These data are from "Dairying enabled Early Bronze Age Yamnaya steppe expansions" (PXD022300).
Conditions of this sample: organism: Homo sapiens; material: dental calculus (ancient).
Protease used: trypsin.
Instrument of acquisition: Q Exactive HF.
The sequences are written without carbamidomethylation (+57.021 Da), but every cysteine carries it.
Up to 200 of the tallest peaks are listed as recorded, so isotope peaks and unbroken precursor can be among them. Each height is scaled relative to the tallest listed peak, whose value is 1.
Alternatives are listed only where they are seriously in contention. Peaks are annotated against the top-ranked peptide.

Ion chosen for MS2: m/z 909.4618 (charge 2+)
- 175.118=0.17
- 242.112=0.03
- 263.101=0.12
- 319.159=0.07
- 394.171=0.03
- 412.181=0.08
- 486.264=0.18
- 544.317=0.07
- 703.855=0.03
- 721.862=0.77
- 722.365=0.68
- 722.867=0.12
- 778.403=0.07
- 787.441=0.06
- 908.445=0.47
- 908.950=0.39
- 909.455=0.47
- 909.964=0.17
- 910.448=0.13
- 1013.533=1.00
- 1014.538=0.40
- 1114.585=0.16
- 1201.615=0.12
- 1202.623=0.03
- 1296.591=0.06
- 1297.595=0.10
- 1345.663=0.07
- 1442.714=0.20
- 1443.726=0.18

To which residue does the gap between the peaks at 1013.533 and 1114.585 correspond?
The distance between the peaks is 101.052, which fits the residue mass of threonine (T), 101.048.

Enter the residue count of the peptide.
Its length is 19 residues.

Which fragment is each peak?
- 175.118: y1
- 544.317: y6
- 787.441: y9
- 1013.533: y11
- 1114.585: y12
- 1201.615: y13
- 1345.663: y15
- 1442.714: y16
- 721.862: y16++
- 778.403: y17++
- 263.101: b2
- 909.455: precursor++
- 242.112: int PGS
- 722.365: y16++ iso1
- 722.867: y16++ iso2
- 909.964: precursor++ iso1
- 1014.538: y11 iso1
- 1202.623: y13 iso1
- 1443.726: y16 iso1

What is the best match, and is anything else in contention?
FDLPGSSTPEGSVGGGVVR
Match probability: 0.90

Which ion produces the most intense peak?
It is y11 at m/z 1013.533: the last 11 residues (PEGSVGGGVVR), charge 1+.

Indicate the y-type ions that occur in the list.
y1, y6, y9, y11, y12, y13, y15, y16 and y17.